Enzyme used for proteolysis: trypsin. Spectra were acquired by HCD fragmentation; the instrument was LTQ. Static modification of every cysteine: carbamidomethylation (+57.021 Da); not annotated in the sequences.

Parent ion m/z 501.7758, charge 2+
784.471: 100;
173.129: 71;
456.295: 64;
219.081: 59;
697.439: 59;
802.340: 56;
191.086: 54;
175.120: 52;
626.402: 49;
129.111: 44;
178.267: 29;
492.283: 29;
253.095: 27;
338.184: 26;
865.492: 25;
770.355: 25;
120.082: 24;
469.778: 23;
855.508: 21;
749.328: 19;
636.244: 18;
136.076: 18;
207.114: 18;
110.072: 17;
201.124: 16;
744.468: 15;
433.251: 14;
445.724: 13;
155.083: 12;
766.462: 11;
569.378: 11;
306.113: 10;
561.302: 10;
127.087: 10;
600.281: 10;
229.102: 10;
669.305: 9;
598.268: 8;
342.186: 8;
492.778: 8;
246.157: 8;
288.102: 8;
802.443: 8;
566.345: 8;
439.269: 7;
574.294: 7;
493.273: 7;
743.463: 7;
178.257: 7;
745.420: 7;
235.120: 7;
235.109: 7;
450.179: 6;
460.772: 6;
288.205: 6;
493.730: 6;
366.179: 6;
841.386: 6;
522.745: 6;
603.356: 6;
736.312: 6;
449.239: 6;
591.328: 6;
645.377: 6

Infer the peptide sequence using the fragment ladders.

Taking the precursor at m/z 501.7758 with its charge of 2+, we get a neutral mass of 1001.537 Da.

y-ion ladder, read starting at the C-terminus, from H2O plus a proton (19.018):
y1 175.120: +156.102 = R
y2 246.157: +71.037 = A
y4 456.295: +210.138 = a mass that would fit L/I + P
y5 569.378: +113.083 = L/I
y6 626.402: +57.024 = G
y7 697.439: +71.037 = A
y8 784.471: +87.032 = S
y9 855.508: +71.037 = A
Final y -> MH+: 147.04 = M(+15.99)

For the b series, read from the N-terminus and start from a proton (1.007):
b2 219.081: +218.074 = a mass that would fit A + M(+15.99), or M + S
b3 306.113: +87.032 = S

So far the sequence reads M(+15.99)ASAGL(210.138 Da)AR, with masses in place of the unread parts. Each L may be isoleucine.

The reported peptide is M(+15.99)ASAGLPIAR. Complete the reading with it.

PI weighs 210.137, for the gap of 210.138.
Whole peptide: calculated 1001.533 Da, measured 1001.537.

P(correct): 0.99
Interpreted peaks: y(8)+ 784.471 | y(4)+ 456.295 | b(2)+ 219.081 | y(7)+ 697.439 | a(2)+ 191.086 | y(1)+ 175.120 | y(6)+ 626.402 | precursor-CH4SO++ 469.778 | y(9)+ 855.508 | b(2)-CH4SO+ 155.083 | y(8)-H2O+ 766.462 | y(5)+ 569.378 | b(3)+ 306.113 | y(2)+ 246.157 | b(3)-H2O+ 288.102 | y(4)-NH3+ 439.269